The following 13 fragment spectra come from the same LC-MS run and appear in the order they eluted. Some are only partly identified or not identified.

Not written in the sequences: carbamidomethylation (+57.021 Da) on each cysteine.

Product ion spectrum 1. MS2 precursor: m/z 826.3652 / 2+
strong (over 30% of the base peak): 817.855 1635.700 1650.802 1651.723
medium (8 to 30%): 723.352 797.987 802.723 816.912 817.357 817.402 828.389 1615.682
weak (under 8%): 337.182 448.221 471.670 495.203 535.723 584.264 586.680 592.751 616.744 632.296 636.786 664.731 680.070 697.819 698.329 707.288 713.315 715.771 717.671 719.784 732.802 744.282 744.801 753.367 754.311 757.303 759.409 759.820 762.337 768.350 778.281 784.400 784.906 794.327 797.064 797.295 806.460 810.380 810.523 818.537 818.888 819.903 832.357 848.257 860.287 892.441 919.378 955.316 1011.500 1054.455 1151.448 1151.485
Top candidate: QEDKPESDSSSLDSK
Confidence: fairly confident
Other candidates: none
Modified residues: none | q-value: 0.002 | Residues the ladder does not order: D3-P5, E6-D8, S9-K15
Fragment matches:
m/z 723.352: y7
m/z 1054.455: y10
m/z 697.819: y13²⁺
m/z 762.337: y14²⁺
m/z 744.801: b14-NH3²⁺
m/z 817.357: precursor-H2O²⁺
m/z 817.855: precursor-NH3²⁺
m/z 1651.723: precursor

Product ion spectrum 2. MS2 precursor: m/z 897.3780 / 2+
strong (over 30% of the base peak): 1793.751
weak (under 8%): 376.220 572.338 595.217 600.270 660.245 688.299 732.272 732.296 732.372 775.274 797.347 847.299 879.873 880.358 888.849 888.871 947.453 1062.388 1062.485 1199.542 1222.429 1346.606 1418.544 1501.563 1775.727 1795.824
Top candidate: AESCFHDSQCPVTQK
Confidence: confident
Other candidates: none
Modified residues: only the fixed ones | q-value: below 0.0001 | Residues the ladder does not order: A1-E2, S3-C4, S8-Q9, T13-K15
Fragment matches:
m/z 376.220: y3
m/z 572.338: y5
m/z 732.372: y6
m/z 947.453: y8
m/z 1062.485: y9
m/z 1199.542: y10
m/z 600.270: y10²⁺
m/z 1346.606: y11
m/z 797.347: y13²⁺
m/z 595.217: b5
m/z 732.272: b6
m/z 847.299: b7
m/z 1062.388: b9
m/z 1222.429: b10
m/z 660.245: b11²⁺
m/z 1418.544: b12
m/z 1501.563: b13-H2O
m/z 888.871: precursor-NH3²⁺
m/z 1793.751: precursor

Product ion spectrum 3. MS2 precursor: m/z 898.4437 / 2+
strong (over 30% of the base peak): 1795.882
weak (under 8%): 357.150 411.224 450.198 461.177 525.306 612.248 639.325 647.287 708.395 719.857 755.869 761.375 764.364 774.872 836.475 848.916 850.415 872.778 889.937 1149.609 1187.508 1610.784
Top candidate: VSTACQPESKPSIYTK
Confidence: fairly confident
Other candidates: none
Modified residues: only the fixed ones | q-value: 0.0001 | Residues the ladder does not order: S2-Q6, P7-K10, P11-I13, T15-K16
Fragment matches:
m/z 411.224: y3
m/z 708.395: y6
m/z 1149.609: y10
m/z 848.916: y15²⁺
m/z 647.287: b6
m/z 774.872: b14²⁺
m/z 889.937: precursor-NH3²⁺
m/z 1795.882: precursor

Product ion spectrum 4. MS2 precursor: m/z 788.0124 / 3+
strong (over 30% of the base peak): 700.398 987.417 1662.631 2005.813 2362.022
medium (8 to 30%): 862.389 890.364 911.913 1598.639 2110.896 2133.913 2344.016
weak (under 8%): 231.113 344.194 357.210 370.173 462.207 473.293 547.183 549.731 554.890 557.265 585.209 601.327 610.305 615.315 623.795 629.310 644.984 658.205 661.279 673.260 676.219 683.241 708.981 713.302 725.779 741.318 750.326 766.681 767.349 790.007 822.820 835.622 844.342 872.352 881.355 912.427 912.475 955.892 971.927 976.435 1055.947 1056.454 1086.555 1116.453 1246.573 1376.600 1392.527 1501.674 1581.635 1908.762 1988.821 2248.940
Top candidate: IDKPFVPDSSCEPGEM[+15.9949]HDGTK
Confidence: confident
Other candidates: none
Modified residues: oxidation on M16 | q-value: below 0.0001 | Residues the ladder does not order: P7-D8, G14-M16, D18-K21
Fragment matches:
m/z 557.265: y5
m/z 890.364: y8
m/z 987.417: y9
m/z 1116.453: y10
m/z 725.779: y13²⁺
m/z 1662.631: y15
m/z 881.355: y16²⁺
m/z 1908.762: y17
m/z 2005.813: y18
m/z 2133.913: y19
m/z 2248.940: y20
m/z 357.210: b3
m/z 601.327: b5
m/z 700.398: b6
m/z 912.475: b8
m/z 1086.555: b10
m/z 1246.573: b11
m/z 623.795: b11²⁺
m/z 971.927: b17²⁺
m/z 872.352: y8-H2O
m/z 549.731: y10-H2O²⁺
m/z 673.260: y12-H2O²⁺
m/z 1598.639: y15-CH4SO
m/z 822.820: y15-H2O²⁺
m/z 1988.821: y18-NH3
m/z 766.681: precursor-CH4SO³⁺
m/z 2362.022: precursor
m/z 344.194: int(PFV)
m/z 547.183: int(PDSSC)
m/z 676.219: int(PDSSCE)
m/z 683.241: int(PGEM[+15.9949]HD)

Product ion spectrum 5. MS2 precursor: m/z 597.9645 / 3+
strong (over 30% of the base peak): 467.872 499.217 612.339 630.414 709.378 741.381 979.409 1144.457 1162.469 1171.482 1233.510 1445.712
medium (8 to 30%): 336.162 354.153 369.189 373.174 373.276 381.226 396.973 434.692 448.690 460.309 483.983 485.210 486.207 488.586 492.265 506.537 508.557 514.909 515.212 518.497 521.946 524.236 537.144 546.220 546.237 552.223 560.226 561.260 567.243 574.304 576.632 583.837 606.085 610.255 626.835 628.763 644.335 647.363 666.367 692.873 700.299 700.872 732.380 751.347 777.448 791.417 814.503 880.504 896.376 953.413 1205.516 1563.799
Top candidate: FYGHGHGGTTM[+15.9949]AVSLLK
Confidence: fairly confident
Other candidates: none
Modified residues: oxidation on M11 | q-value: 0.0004 | Residues the ladder does not order: F1-Y2, G3-H4, G5-T10, L15-K17
Fragment matches:
m/z 373.276: y3
m/z 460.309: y4
m/z 630.414: y6
m/z 777.448: y7
m/z 644.335: y13²⁺
m/z 741.381: y15²⁺
m/z 1162.469: b11
m/z 1233.510: b12
m/z 814.503: y8-CH4SO
m/z 612.339: y13-CH4SO²⁺
m/z 709.378: y15-CH4SO²⁺
m/z 896.376: b9-H2O
m/z 448.690: b9-H2O²⁺
m/z 499.217: b10-H2O²⁺
m/z 1144.457: b11-H2O
m/z 576.632: precursor-CH4SO³⁺

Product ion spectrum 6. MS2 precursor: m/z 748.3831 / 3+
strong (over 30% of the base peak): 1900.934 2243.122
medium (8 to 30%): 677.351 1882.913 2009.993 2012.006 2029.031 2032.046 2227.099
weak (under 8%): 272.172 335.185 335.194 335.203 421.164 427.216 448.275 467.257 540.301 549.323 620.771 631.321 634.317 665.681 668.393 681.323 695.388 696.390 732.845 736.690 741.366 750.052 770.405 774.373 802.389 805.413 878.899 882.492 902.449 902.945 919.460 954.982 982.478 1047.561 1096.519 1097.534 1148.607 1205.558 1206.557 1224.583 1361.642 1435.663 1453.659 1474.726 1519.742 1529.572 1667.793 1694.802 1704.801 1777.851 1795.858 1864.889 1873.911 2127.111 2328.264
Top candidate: DVKPVTEIHQNGNDFTITSK
Confidence: confident
Other candidates: none
Modified residues: none | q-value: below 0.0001 | Residues the ladder does not order: D1-V2, G12-D14, S19-K20
Fragment matches:
m/z 335.194: y3
m/z 448.275: y4
m/z 549.323: y5
m/z 696.390: y6
m/z 982.478: y9
m/z 1096.519: y10
m/z 1224.583: y11
m/z 1361.642: y12
m/z 681.323: y12²⁺
m/z 1474.726: y13
m/z 802.389: y14²⁺
m/z 1704.801: y15
m/z 902.449: y16²⁺
m/z 1900.934: y17
m/z 634.317: y17³⁺
m/z 2029.031: y18
m/z 882.492: b8
m/z 631.321: b11²⁺
m/z 774.373: b14²⁺
m/z 1694.802: b15
m/z 1795.858: b16
m/z 954.982: b17²⁺
m/z 2009.993: b18
m/z 1206.557: y11-H2O
m/z 1882.913: y17-H2O
m/z 2012.006: y18-NH3
m/z 1777.851: b16-H2O
m/z 2243.122: precursor
m/z 427.216: int(PVTE)
m/z 540.301: int(PVTEI)
m/z 902.945: y16²⁺+i

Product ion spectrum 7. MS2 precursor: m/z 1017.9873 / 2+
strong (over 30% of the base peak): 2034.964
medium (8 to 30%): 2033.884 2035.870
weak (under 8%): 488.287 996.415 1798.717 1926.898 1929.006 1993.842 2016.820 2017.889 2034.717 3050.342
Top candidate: SISSCDDKDLPITDLPMK
Confidence: tentative
Other candidates: none
Fragment matches:
m/z 488.287: y4
m/z 2034.964: precursor

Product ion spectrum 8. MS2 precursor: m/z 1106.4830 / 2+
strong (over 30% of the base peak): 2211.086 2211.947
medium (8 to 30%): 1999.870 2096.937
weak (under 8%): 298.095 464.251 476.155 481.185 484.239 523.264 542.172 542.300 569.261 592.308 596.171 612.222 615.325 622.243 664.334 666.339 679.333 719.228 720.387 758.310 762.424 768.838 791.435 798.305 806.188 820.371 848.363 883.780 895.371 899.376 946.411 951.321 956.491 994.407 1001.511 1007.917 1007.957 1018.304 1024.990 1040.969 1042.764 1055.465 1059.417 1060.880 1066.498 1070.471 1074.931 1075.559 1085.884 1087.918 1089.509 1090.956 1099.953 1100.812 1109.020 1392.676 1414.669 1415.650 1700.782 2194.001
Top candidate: DPHMMWPYPYSQSQYPGK
Confidence: fairly confident
Other candidates: none
Modified residues: none | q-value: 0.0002 | Residues the ladder does not order: H3-M4, Y8-Q12, Y15-K18
Fragment matches:
m/z 464.251: y4
m/z 592.308: y5
m/z 679.333: y6
m/z 1414.669: y12
m/z 1999.870: y16
m/z 2096.937: y17
m/z 481.185: b4
m/z 612.222: b5
m/z 798.305: b6
m/z 895.371: b7
m/z 569.261: y10-NH3²⁺
m/z 758.310: b12-H2O²⁺
m/z 2211.947: precursor

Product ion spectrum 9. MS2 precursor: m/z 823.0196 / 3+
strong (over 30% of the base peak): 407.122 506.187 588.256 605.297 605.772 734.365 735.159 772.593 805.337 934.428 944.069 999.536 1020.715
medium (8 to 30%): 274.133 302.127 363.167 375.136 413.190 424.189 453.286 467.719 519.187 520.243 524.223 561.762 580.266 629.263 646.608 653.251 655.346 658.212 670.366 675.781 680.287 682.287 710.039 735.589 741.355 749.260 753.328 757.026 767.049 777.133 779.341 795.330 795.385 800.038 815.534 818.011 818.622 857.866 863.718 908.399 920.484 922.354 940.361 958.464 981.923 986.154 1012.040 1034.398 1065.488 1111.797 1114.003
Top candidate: DSM[+15.9949]GVFTDAGLM[+15.9949]FESNGAGGTNTR
Confidence: fairly confident
Other candidates: none
Modified residues: oxidation on M3 and oxidation on M12 | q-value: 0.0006 | Residues the ladder does not order: D1-G4, T7-A9, G10-M12, F13-E14, S15-A18, G19-R24
Fragment matches:
m/z 605.297: y6
m/z 934.428: y10
m/z 467.719: y10²⁺
m/z 605.772: y12²⁺
m/z 407.122: b4
m/z 506.187: b5
m/z 653.251: b6
m/z 940.361: b9
m/z 805.337: b8-CH4SO
m/z 922.354: b9-H2O

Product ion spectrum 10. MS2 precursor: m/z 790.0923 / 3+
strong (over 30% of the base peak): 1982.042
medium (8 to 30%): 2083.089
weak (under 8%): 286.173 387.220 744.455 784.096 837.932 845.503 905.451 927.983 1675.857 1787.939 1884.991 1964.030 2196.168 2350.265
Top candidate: ATITPPLPEEIETMTVEQLKK
Confidence: fairly confident
Other candidates: none
Modified residues: none | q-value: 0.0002 | Residues the ladder does not order: A1-T2, P8-M14, V16-K21
Fragment matches:
m/z 744.455: y6
m/z 845.503: y7
m/z 837.932: y14²⁺
m/z 1787.939: y15
m/z 1884.991: y16
m/z 1982.042: y17
m/z 2083.089: y18
m/z 2196.168: y19
m/z 286.173: b3
m/z 387.220: b4
m/z 1964.030: y17-H2O
m/z 784.096: precursor-H2O³⁺

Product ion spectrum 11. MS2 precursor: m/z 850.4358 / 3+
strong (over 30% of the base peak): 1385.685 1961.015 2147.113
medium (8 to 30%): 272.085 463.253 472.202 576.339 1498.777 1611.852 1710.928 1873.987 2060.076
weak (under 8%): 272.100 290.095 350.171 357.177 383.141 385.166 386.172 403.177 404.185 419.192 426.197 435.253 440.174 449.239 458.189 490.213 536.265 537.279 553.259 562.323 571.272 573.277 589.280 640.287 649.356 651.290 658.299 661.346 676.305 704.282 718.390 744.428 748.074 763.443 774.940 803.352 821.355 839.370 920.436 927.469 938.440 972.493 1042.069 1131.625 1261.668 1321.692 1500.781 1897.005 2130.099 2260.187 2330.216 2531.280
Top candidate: DSSISVSYVIIPM[+15.9949]TLGNHMIEVK
Confidence: confident
Other candidates: none
Modified residues: oxidation on M13 | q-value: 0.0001 | Residues the ladder does not order: D1-S3, M13-L15, G16-K23
Fragment matches:
m/z 927.469: y8
m/z 1385.685: y12
m/z 1498.777: y13
m/z 1611.852: y14
m/z 1710.928: y15
m/z 1873.987: y16
m/z 1961.015: y17
m/z 2060.076: y18
m/z 2147.113: y19
m/z 2260.187: y20
m/z 290.095: b3
m/z 403.177: b4
m/z 490.213: b5
m/z 589.280: b6
m/z 676.305: b7
m/z 839.370: b8
m/z 938.440: b9
m/z 1261.668: b12
m/z 1321.692: y12-CH4SO
m/z 1897.005: y17-CH4SO
m/z 972.493: y17-NH3²⁺
m/z 2130.099: y19-NH3
m/z 2330.216: y21-NH3
m/z 272.085: b3-H2O
m/z 385.166: b4-H2O
m/z 472.202: b5-H2O
m/z 571.272: b6-H2O
m/z 658.299: b7-H2O
m/z 821.355: b8-H2O
m/z 920.436: b9-H2O
m/z 350.171: int(VSY)
m/z 419.192: int(M[+15.9949]TLG)
m/z 449.239: int(VSYV)
m/z 463.253: int(SYVI)

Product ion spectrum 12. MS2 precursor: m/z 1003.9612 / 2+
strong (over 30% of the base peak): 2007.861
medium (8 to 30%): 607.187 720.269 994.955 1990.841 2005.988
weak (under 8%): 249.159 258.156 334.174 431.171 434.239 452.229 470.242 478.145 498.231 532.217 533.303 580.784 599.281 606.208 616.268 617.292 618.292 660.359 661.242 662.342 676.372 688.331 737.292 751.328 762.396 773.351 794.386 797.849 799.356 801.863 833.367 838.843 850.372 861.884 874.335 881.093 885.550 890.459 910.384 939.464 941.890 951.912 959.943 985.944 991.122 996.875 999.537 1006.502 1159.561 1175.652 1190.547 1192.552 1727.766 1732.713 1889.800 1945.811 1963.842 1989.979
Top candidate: WVTTEAESYFMEVATSR
Confidence: fairly confident
Other candidates: none
Modified residues: none | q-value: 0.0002 | Residues the ladder does not order: W1-E5, S8-M11, A14-R17
Fragment matches:
m/z 434.239: y4
m/z 533.303: y5
m/z 662.342: y6
m/z 1190.547: y10
m/z 617.292: b5
m/z 688.331: b6
m/z 751.328: y13-H2O²⁺
m/z 801.863: y14-H2O²⁺
m/z 470.242: b4-H2O
m/z 599.281: b5-H2O
m/z 799.356: b7-H2O
m/z 1727.766: b15-H2O
m/z 258.156: a2
m/z 994.955: precursor-H2O²⁺

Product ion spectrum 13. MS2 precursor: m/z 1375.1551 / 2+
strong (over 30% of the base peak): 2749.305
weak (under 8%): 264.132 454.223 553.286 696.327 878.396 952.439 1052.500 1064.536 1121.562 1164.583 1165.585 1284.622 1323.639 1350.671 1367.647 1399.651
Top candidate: QYFIAAEEVIWDYGPTGINQYSGK
Confidence: fairly confident
Other candidates: none
Modified residues: none | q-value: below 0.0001 | Residues the ladder does not order: Q1-E8, V9-I10, P15-I18, N19-Q20, Y21-K24
Fragment matches:
m/z 454.223: y4
m/z 696.327: y6
m/z 1064.536: y10
m/z 1121.562: y11
m/z 1284.622: y12
m/z 1399.651: y13
m/z 952.439: b8
m/z 1164.583: b10
m/z 1350.671: b11
m/z 264.132: a2
m/z 2749.305: precursor

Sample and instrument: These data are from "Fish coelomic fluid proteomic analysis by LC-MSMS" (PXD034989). Proteolysis was carried out with trypsin. The instrument used was timsTOF Pro.